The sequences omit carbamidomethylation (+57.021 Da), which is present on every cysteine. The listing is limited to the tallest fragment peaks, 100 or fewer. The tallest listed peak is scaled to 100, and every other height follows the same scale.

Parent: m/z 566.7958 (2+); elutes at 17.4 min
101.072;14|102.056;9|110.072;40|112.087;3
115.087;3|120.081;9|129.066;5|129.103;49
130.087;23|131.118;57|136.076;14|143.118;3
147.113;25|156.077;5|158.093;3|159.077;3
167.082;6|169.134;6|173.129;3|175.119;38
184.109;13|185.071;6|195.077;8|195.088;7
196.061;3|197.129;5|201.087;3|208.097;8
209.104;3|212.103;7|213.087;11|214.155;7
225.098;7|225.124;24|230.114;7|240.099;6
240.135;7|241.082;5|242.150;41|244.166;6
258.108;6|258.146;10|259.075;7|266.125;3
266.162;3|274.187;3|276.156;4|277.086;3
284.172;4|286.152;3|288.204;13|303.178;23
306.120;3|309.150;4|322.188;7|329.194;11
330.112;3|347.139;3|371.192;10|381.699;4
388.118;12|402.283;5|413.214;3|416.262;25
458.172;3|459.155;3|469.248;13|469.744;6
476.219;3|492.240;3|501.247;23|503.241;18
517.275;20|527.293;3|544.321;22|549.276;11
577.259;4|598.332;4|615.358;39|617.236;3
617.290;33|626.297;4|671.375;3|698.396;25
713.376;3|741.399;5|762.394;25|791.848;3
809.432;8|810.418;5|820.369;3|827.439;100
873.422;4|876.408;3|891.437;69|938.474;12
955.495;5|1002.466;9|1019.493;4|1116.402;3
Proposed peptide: LQEM(+15.99)AQIQR
Probability correct: 0.99
Formula: C46H81N15O16S
Error: +5.6 ppm
Bond coverage: 8 of 8
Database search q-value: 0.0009
Precursor neutral mass: 1131.577 Da
Residues whose order the peaks leave open: none
Assignments:
y1	175.119
y2	303.178
y3	416.262
y4	544.321
y5	615.358
y6	762.394
y6²⁺	381.699
y7	891.437
y8	1019.493
b2	242.150
b3	371.192
y1-NH3	158.093
y2-NH3	286.152
y4-NH3	527.293
y5-NH3	598.332
y6-CH4SO	698.396
y7-CH4SO	827.439
y7-H2O	873.422
y8-CH4SO	955.495
y8-NH3	1002.466
y8-H2O²⁺	501.247
b2-NH3	225.124
a2	214.155
int M(+15.99)AQ	347.139
Q immonium	101.072
E immonium	102.056
R-NH3 immonium	112.087

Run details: The digest was prepared with trypsin. The experiment used Q Exactive HF-X as its mass spectrometer.